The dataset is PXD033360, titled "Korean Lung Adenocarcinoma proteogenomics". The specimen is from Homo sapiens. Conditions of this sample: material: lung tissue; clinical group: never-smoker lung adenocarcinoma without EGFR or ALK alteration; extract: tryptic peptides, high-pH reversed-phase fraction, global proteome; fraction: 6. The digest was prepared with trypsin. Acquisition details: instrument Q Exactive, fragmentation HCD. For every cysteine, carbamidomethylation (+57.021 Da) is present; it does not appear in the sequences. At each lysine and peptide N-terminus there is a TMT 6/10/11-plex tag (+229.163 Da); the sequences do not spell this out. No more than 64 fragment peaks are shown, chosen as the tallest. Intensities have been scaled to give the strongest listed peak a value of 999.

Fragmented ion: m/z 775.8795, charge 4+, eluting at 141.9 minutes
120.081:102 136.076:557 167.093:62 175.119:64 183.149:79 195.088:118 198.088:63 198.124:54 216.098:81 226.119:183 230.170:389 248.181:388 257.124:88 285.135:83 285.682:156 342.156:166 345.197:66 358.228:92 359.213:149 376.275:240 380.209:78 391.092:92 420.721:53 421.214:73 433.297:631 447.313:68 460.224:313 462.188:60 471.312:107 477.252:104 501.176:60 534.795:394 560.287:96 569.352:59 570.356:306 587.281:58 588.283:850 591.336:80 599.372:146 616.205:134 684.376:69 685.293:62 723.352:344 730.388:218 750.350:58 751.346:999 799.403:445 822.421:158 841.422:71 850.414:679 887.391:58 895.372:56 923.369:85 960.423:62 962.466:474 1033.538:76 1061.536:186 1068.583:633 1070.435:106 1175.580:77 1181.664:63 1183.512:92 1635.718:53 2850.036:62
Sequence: DDQYVPQCDDLGHFIPLQCHGK (0.99)
PTMs: only the fixed ones
Calculated monoisotopic mass: 3099.4948 Da
Matched intensity: 71%
Observed mass: 3099.489 Da
What each peak is:
  751.346 b4
  588.283 b3
  850.414 b5
  1068.583 y7
  433.297 y2
  136.076 immonium Y
  534.795 y7 2+
  230.170 tag ion
  723.352 a4
  460.224 b2
  570.356 y3
  376.275 y1
  730.388 y4
  226.119 internal-PQ
  342.156 internal-GHF
  822.421 a5
  285.682 y3 2+
  616.205 internal-PQCDD
  195.088 internal-GH
  120.081 immonium F
  560.287 a3
  391.092 internal-CDD
  285.135 internal-HF
  591.336 y8 2+
  1175.580 y18 2+
  421.214 y5-NH3 2+
  841.422 y5-NH3
  345.197 b1
  1181.664 y8
  167.093 internal-GH-CO
  960.423 b14 2+
  501.176 internal-PQCD
  198.124 internal-PQ-CO
  1635.718 b12